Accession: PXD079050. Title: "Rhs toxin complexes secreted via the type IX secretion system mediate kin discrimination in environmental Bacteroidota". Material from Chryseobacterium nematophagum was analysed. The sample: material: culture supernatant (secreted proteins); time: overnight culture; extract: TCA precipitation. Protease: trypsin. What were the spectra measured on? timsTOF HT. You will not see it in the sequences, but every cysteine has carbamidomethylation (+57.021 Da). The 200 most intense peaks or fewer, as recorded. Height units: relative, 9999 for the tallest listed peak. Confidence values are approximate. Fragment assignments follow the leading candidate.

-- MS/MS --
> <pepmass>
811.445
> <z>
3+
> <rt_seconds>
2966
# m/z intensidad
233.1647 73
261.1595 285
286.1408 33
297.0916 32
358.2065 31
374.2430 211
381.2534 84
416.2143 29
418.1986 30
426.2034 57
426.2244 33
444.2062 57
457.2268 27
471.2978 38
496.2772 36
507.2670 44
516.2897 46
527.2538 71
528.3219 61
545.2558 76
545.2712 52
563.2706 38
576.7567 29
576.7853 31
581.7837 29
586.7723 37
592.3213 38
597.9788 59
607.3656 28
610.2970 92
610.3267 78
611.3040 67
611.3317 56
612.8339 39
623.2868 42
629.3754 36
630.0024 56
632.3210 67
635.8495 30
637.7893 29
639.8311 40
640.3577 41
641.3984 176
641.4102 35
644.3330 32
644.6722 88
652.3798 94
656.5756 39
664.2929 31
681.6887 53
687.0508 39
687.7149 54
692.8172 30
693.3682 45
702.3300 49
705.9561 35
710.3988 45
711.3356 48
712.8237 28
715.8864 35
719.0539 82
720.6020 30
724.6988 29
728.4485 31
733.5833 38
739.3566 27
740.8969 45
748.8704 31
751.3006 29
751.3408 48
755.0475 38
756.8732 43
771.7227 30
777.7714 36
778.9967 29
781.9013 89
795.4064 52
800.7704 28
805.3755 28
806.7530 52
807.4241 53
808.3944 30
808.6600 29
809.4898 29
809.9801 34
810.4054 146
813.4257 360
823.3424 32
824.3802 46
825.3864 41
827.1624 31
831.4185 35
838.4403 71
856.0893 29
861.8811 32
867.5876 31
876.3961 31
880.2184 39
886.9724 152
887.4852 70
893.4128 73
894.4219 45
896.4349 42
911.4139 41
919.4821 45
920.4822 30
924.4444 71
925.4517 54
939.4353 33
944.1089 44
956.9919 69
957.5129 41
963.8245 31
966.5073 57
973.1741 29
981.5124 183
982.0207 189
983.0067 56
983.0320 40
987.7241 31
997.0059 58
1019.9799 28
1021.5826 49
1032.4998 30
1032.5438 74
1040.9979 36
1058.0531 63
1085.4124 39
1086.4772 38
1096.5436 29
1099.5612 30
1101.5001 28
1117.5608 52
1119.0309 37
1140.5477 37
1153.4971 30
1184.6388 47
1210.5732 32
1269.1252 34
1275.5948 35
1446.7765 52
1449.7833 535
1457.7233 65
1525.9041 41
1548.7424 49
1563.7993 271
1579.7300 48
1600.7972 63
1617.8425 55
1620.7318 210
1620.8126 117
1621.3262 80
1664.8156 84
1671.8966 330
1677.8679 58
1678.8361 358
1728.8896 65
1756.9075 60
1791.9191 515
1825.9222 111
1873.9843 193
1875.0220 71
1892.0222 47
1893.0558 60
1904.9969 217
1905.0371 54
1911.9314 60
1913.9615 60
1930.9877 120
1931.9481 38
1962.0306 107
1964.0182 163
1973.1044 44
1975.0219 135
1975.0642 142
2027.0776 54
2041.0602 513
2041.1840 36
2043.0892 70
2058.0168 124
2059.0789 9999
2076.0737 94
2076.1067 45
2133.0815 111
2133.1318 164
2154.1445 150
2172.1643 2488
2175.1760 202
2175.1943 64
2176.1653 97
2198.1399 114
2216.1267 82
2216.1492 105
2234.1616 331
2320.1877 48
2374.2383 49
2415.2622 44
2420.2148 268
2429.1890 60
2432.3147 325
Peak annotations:
  652.38 y6
  1563.80 y13
  1678.84 y14 +D
  1791.92 y15 +I
  1905.00 y16 +I
  1962.03 y17 +G
  981.51 y17++
  2059.08 y18 +P
  2172.16 y19 +L
  261.16 b2 +FL
  374.24 b3 +L
  471.30 b4 +P
  528.32 b5 +G
  641.40 b6 +I
  715.89 y12-H2O++
  831.42 y14-NH3++
  2041.06 y18-H2O
  2154.14 y19-H2O
  233.16 a2
  2432.31 p
  457.23 internal-IIDD
  496.28 internal-PGIID
  611.30 internal-PGIIDD
  982.02 y17++ iso1
Peptide: FLLPGIIDDQVHFREPGLTHK - good
Modified residues: none | Elemental formula: C113H174N30O30 | Theoretical neutral mass: 2431.3012 Da | Bonds covered: 8 of 20 | Neutral mass: 2431.313 Da